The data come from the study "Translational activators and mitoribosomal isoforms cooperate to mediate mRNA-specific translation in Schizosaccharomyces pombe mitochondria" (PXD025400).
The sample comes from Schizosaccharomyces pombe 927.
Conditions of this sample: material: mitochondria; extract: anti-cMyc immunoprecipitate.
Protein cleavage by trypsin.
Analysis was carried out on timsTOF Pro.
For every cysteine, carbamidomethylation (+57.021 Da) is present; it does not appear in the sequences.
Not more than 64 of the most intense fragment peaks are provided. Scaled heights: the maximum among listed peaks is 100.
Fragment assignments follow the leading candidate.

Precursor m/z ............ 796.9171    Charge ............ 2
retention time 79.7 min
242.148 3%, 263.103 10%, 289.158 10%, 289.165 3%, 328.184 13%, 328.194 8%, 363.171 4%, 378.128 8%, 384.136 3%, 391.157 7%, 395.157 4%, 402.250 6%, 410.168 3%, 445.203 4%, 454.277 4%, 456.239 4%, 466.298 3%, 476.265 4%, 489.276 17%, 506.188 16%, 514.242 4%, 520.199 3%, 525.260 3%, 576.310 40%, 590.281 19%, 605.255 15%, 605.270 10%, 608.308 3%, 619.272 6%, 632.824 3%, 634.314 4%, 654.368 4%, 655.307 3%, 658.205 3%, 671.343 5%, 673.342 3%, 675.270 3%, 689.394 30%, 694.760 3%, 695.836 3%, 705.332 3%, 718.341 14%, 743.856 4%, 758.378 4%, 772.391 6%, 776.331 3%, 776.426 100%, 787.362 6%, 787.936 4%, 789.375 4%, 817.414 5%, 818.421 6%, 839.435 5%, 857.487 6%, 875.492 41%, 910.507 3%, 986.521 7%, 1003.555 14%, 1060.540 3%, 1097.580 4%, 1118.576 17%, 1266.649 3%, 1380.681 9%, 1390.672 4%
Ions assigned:
289.165	y2
402.250	y3
489.276	y4
576.310	y5
689.394	y6
776.426	y7
875.492	y8
1003.555	y9
1118.576	y10
1380.681	y12
328.184	b3
590.281	b5
718.341	b6
817.414	b7
857.487	y8-H2O
986.521	y9-NH3
263.103	DF internal
378.128	DFD internal
506.188	DFDQ internal
Peptide: IVDFDQVSLSSLNR
P(correct): 99%
Formula: C69H113N19O24
Calculated monoisotopic mass: 1591.8206 Da
Mass error: -0.6 ppm
Intensity explained: 65%
Bond coverage: 11 of 13
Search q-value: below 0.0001
Organism: Schizosaccharomyces pombe
Precursor neutral mass: 1591.820 Da
Order taken from the database: I1-V2, N13-R14